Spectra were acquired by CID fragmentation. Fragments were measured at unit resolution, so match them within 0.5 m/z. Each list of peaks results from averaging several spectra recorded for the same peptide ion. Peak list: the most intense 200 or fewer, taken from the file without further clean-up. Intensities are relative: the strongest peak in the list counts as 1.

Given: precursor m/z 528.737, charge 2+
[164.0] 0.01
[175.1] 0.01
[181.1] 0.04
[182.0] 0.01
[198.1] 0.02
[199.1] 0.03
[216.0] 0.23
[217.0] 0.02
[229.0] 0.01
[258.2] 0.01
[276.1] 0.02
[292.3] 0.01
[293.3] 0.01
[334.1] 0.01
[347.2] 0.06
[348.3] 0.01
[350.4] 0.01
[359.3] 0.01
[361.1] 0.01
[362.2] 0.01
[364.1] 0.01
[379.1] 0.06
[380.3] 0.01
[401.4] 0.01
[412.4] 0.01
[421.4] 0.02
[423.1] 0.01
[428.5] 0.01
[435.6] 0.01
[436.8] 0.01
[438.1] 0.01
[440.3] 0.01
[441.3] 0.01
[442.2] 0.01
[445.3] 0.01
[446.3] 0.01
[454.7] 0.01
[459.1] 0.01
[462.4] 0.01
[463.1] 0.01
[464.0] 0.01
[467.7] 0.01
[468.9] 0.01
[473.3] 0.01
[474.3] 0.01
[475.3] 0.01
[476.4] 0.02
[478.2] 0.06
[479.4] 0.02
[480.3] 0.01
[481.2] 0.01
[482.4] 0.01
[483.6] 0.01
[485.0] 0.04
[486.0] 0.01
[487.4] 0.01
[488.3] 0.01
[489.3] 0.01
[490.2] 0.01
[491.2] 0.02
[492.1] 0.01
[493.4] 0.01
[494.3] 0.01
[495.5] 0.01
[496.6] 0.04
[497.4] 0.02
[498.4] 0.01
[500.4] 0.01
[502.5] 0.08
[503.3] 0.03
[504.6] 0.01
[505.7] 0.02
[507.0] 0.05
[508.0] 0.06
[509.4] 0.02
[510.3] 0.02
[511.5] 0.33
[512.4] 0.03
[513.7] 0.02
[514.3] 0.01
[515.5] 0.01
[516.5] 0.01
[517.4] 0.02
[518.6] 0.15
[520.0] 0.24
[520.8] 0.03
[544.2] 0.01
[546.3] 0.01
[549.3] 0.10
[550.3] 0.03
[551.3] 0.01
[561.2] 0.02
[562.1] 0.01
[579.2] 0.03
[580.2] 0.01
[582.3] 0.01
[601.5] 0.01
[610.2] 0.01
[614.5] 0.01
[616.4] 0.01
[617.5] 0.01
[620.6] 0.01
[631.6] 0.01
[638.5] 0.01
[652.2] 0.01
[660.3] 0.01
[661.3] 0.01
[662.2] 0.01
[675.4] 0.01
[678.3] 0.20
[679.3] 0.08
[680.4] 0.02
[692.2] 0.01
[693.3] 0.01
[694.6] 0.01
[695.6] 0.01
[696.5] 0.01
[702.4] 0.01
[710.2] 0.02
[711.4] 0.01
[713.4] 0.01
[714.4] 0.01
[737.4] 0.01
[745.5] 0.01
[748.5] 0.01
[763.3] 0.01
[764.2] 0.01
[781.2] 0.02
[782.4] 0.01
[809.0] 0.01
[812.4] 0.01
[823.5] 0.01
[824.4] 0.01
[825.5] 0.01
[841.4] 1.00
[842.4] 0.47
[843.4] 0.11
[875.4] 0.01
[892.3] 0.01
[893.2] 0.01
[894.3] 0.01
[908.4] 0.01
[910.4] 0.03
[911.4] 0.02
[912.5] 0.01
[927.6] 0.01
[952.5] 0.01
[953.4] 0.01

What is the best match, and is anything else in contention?
#1 SQYEAMAEK 0.99

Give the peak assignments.
y3 347.2, y4 478.2, y5 549.3, y6 678.3, y7 841.4, b2 216.0, b3 379.1, b5 579.2, b6 710.2, b8 910.4, b2-NH3 199.1, precursor-H2O²⁺ 520.0, b3 iso1 380.3, y4 iso1 479.4, y5 iso1 550.3, b5 iso1 580.2, y6 iso1 679.3, y7 iso1 842.4, b8 iso1 911.4

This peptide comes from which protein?
Keratin, type I cytoskeletal 19 (Krt19, Q63279), residues 257 to 265.